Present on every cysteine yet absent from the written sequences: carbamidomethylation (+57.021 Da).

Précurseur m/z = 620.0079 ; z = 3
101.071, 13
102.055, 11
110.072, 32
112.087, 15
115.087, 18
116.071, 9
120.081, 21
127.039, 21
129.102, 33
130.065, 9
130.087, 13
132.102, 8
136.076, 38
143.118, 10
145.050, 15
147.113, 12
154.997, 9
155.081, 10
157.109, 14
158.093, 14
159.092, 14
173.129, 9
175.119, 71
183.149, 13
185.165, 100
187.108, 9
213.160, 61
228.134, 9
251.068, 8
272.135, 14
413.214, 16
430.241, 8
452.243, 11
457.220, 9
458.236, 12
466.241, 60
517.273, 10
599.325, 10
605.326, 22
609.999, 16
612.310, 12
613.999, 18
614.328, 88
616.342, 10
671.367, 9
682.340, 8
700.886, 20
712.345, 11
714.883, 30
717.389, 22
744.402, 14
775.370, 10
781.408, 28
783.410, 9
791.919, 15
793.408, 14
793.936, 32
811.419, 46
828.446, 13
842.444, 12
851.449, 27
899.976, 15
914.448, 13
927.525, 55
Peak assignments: 112.09 imm. R-NH3, 136.08 imm. Y, 155.08 int. PG, 157.11 y_1-H2O, 158.09 y_1-NH3, 175.12 y_1, 187.11 int. VS, 272.14 b_2, 413.21 y_4-NH3, 430.24 y_4, 458.24 b_4, 466.24 b_8(2+), 517.27 y_5, 612.31 b_6, 614.00 parent-H2O(3+), 614.33 parent-NH3(3+), 616.34 y_6, 671.37 b_12(2+), 700.89 y_13(2+), 714.88 b_13(2+), 717.39 y_7, 744.40 y_14(2+), 775.37 b_7, 783.41 b_15-NH3(2+), 791.92 b_15(2+), 793.94 y_15(2+), 842.44 b_16(2+), 851.45 y_16(2+), 914.45 b_8-NH3, 927.53 y_9
Call: RDVSPGYRPITVSPGTR
Probability correct: 99%
Elemental formula: C80H132N26O25
Monoisotopic mass: 1856.9857 Da
Error: +8.7 ppm
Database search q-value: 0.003
Observed mass: 1857.002 Da
Cleavage: one end was not made by the enzyme
Residues whose order the peaks leave open: P5-G6, P9-I10, P14-G15

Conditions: Palaeoproteomic analysis of the ground layer of canvas paintings from the Danish Golden Age, to identify the protein-based materials used. Samples from ten paintings were digested and measured by LC-MS/MS alongside laboratory blanks, and the data were also processed with a metabolomics workflow. Recorded for this sample: material: painting ground layer (canvas). Peptides were produced with trypsin as the protease. Mass spectrometer Q Exactive HF, fragmentation HCD.